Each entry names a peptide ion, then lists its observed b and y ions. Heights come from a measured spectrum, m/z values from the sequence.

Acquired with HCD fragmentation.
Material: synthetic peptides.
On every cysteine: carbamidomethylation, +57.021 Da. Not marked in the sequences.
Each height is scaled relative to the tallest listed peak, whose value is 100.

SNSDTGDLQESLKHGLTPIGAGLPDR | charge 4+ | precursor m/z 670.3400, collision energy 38
175.1190 40 y1
194.1030 5 y3 2+
202.0822 40 b2
250.6450 1 y4 2+
289.1143 5 b3
290.1459 2 y2
387.1987 56 y3
404.1412 4 b4
448.2534 13 y9 2+
498.7773 2 y10 2+
500.2827 6 y4
505.1889 2 b5
557.3042 38 y5
562.2103 1 b6
628.3413 13 y6
652.3595 5 y13 2+
677.2373 2 b7
685.3628 100 y7
706.3832 1 y20 3+
716.4070 1 y14 2+
798.4468 16 y8
816.4650 2 y16 2+
880.9863 2 y17 2+
895.4996 30 y9
945.0156 2 y18 2+
996.5472 6 y10
1001.5576 1 y19 2+
1087.5818 1 y21 2+
1109.6313 2 y11
1166.6528 6 y12
1303.7117 5 y13

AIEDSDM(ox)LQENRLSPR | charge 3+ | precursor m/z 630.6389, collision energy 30
175.1190 1 y1
185.1284 20 b2
272.1717 2 y2
314.1711 2 b3
359.2037 1 y3
371.7196 2 y6 2+
429.1980 1 b4
436.2408 4 y7 2+
472.2878 1 y4
500.2701 6 y8 2+
556.8122 6 y9 2+
630.3299 41 y10 2+
687.8433 6 y11 2+
731.3594 23 y12 2+
742.4318 1 y6
788.8729 40 y13 2+
853.3941 100 y14 2+
858.3989 1 b15 2+
909.9362 1 y15 2+

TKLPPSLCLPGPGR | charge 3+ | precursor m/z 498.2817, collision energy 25
165.1002 1 y3 2+
175.1190 2 y1
230.1499 8 b2
242.1373 29 y5 2+
298.6794 2 y6 2+
312.6894 1 b6 2+
329.1932 3 y3
343.2340 4 b3
369.2314 2 b7 2+
378.6947 1 y7 2+
386.2146 7 y4
440.2867 2 b4
449.2468 8 b8 2+
483.2674 100 y5
505.7888 6 b9 2+
527.2791 2 y10 2+
554.3152 1 b10 2+
575.8055 7 y11 2+
596.3515 7 y6
624.3715 3 b6
632.3475 3 y12 2+
737.4556 7 b7
756.3821 6 y7
869.4662 1 y8
897.4863 13 b8
1010.5703 5 b9
1053.5510 1 y10

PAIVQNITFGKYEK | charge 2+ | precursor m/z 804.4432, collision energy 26
147.1128 14 y1
169.0972 68 b2
276.1554 15 y2
282.1812 100 b3
381.2496 46 b4
439.2187 30 y3
509.3082 30 b5
567.3137 8 y4
614.3220 4 y10 2+
623.3511 24 b6
624.3351 30 y5
663.8563 24 y11 2+
666.8691 3 b12 2+
720.3983 48 y12 2+
731.3904 21 b13 2+
736.4352 37 b7
755.9169 27 y13 2+
771.4036 26 y6
837.4828 5 b8
872.4512 72 y7
984.5513 5 b9
985.5353 34 y8
1099.5782 66 y9
1169.6677 9 b11
1227.6368 82 y10
1326.7052 65 y11
1332.7311 4 b12
1439.7893 8 y12
1461.7737 5 b13

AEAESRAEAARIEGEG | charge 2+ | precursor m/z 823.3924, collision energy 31
201.0870 18 b2
272.1241 10 b3
391.1460 4 y4
571.7811 19 b11 2+
623.3127 73 y12 2+
644.2998 10 b6
660.3311 7 y6
692.8444 59 b13 2+
715.3369 6 b7
721.3552 4 b14 2+
723.3526 100 y14 2+
785.8764 42 b15 2+
802.4053 32 y8
844.3795 24 b8
915.4166 6 b9
931.4479 7 y9
986.4537 5 b10
1002.4850 20 y10